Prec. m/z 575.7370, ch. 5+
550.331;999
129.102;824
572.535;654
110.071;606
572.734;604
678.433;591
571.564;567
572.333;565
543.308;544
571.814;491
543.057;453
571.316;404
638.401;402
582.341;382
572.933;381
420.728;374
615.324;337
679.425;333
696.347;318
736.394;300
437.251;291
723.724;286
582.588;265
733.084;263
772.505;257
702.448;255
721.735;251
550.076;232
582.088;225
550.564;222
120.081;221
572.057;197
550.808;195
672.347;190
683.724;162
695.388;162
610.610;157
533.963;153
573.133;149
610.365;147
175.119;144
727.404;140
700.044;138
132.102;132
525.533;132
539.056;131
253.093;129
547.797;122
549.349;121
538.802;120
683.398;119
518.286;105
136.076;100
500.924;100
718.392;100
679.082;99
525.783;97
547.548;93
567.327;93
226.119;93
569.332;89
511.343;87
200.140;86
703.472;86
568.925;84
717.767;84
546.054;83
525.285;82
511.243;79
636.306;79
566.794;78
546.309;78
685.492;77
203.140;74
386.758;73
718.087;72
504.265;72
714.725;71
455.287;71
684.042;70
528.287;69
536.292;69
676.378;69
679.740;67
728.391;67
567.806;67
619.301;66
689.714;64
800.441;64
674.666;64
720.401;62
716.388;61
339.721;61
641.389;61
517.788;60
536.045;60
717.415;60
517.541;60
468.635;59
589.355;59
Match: PRRAPFDLFENKKKKNNIKLYVR
Estimated confidence: 99%
Lower-ranked matches: -
Elemental formula: C132H216N40O32 | Monoisotopic mass: 2873.6504 Da | Backbone bonds with an ion: 13 of 22 | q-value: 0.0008 | Measured neutral mass: 2873.649 Da | Order not shown by the fragments: P1-F6, K14-N17, Y21-V22
Explained peaks:
550.331 y(4)
572.535 parent-NH3^5 M+1
572.734 parent-NH3^5 M+2
678.433 y(5)
572.333 parent-NH3^5
638.401 y(10)++
572.933 parent-NH3^5 M+3
420.728 b(7)++
615.324 b(10)++
736.394 b(12)++
437.251 y(3)
733.084 b(18)+++
702.448 y(11)++
120.081 imm(F)
550.808 b(9)++
672.347 b(11)++
695.388 b(17)+++
533.963 b(13)+++
175.119 y(1)
549.349 y(13)+++
136.076 imm(Y)
679.082 y(16)+++
800.441 b(13)++
339.721 y(5)++
641.389 y(15)+++
717.415 y(17)+++
468.635 y(11)+++

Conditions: Species listed for the study: Escherichia coli and Homo sapiens. Conditions of this sample: strain: A549; material: cells. The spectra come from peptides that were not subjected to protease digestion. Tandem mass spectra were obtained on Orbitrap Exploris 480 by means of HCD fragmentation.